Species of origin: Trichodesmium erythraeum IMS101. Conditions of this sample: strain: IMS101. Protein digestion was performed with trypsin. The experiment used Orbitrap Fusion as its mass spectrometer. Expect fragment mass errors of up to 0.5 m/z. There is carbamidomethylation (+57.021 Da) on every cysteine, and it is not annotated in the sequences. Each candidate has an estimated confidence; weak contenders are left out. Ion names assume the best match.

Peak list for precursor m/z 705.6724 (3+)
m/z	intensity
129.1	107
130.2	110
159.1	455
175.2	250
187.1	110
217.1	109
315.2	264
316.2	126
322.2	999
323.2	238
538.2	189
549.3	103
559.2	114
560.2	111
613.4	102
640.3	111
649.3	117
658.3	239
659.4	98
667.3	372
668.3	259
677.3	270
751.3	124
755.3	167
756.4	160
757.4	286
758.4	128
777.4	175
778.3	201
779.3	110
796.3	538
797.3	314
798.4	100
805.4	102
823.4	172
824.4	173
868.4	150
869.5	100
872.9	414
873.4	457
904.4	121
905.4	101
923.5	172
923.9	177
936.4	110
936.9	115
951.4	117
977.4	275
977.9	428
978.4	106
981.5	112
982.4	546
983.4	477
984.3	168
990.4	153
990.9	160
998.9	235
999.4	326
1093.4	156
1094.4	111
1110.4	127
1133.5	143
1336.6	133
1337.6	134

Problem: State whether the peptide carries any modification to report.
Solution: Nope.

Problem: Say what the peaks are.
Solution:
| m/z | ion |
|---|---|
| 175.2 | y1 |
| 322.2 | y2 |
| 538.2 | y4 |
| 667.3 | y5 |
| 796.3 | y6 |
| 982.4 | y7 |
| 1110.4 | y8 |
| 187.1 | b2 |
| 658.3 | b6 |
| 757.4 | b7 |
| 904.4 | b8 |
| 1133.5 | b10 |
| 649.3 | y5-H2O |
| 778.3 | y6-H2O |
| 999.4 | y16-H2O²⁺ |
| 640.3 | b6-H2O |
| 159.1 | immonium W |
| 659.4 | b6 isotope |
| 758.4 | b7 isotope |
| 797.3 | y6 isotope |

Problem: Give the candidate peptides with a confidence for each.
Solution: VSDDKLVFTQWEETDFR, 99%

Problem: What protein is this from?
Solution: Cytochrome b6-f complex iron-sulfur subunit (petC, Q114L6), residues 155 to 171.